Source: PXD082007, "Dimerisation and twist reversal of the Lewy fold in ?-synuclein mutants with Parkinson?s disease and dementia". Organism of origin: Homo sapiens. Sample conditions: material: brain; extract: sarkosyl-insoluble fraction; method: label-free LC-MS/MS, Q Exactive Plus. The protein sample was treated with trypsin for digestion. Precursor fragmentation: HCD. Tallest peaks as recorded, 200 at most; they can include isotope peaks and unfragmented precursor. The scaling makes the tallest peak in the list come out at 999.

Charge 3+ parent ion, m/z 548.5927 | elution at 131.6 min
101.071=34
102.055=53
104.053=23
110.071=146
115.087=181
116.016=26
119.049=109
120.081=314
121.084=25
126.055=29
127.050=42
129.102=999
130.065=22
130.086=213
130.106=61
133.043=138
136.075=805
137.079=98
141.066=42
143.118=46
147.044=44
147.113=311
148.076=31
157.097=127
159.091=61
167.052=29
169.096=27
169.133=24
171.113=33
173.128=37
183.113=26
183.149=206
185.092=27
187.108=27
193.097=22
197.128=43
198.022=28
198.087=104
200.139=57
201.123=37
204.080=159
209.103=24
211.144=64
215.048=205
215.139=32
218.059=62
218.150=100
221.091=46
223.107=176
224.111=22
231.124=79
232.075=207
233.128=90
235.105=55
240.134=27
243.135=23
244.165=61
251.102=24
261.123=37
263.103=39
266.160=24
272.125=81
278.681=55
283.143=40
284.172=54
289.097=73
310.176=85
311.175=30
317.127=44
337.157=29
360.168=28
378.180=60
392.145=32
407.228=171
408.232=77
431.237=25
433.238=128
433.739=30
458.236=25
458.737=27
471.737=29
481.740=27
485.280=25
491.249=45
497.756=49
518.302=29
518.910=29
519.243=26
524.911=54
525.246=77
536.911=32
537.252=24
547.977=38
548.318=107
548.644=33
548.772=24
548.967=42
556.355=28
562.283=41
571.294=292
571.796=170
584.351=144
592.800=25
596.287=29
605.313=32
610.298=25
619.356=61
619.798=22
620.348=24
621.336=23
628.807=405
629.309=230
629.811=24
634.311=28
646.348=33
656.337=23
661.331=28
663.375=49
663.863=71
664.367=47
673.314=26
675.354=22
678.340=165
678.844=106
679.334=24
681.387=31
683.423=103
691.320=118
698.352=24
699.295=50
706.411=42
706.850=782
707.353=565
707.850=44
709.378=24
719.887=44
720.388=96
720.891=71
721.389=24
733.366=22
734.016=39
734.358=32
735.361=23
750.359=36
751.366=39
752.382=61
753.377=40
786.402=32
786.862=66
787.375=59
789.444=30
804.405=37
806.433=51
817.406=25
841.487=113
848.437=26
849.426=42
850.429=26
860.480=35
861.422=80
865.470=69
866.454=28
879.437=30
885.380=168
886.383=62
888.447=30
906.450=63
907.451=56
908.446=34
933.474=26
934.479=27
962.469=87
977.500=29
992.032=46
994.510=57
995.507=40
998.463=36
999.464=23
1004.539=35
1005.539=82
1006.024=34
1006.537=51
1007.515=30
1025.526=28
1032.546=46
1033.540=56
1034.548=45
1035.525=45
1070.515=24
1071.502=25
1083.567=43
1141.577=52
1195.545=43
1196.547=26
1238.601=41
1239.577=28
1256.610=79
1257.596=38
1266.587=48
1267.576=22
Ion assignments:
imm. E	102.055
imm. F	120.081
imm. F isotope	121.084
y1-H2O+	129.102
y1-NH3+	130.086
y1-H2O+ isotope	130.106
imm. C(cam)	133.043
y1+	147.113
y2-H2O+	200.139
y2-NH3+	201.123
a2+	204.080
y2+	218.150
b2+	232.075
internal-GVD	272.125
b3+	289.097
internal-C(+57.02)GV	317.127
y3-H2O+	360.168
y3+	378.180
internal-DFE	392.145
y7++	433.238
y7++ isotope	433.739
y8++	497.756
y13+++	524.911
y4+	525.246
y9-H2O++	562.283
y9++	571.294
y9++ isotope	571.796
y5+	596.287
y10-H2O++	619.798
y10++	628.807
y10++ isotope	629.309
y10++ 2nd isotope	629.811
y11++	678.340
y11++ isotope	678.844
y12++	706.850
y12++ isotope	707.353
y12++ 2nd isotope	707.850
y6+	752.382
y13++	786.862
y7-NH3+	848.437
y7+	865.470
y8+	994.510
y8+ isotope	995.507
y9+	1141.577
y10-H2O+	1238.601
y10-NH3+	1239.577
y10+	1256.610
b11+	1266.587
Candidates, best first:
1) AC(+57.02)GVDFEIRAFC(+57.02)AK | firm, 99%
Modifications: carbamidomethylation on C2 and carbamidomethylation on C12
Formula: C71H110N20O21S2
Theoretical neutral mass: 1642.7596 Da
Precursor error: -2.0 ppm
Explained intensity: 45%
Bond coverage: 13 of 13
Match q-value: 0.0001
Protein: Beta-arrestin-2 (ARRB2, P32121)
Position in protein: 140-153
Neutral mass: 1642.756 Da
Probably co-isolated: NIRTVVTGIEMFHK (3+, m/z 548.97): y2+ 284.172, y3+ 431.237, b4+ 485.280, b5+ 584.351, b6+ 683.423, y5+ 691.320, y6+ 804.405, b8+ 841.487, y7+ 861.422, y8+ 962.469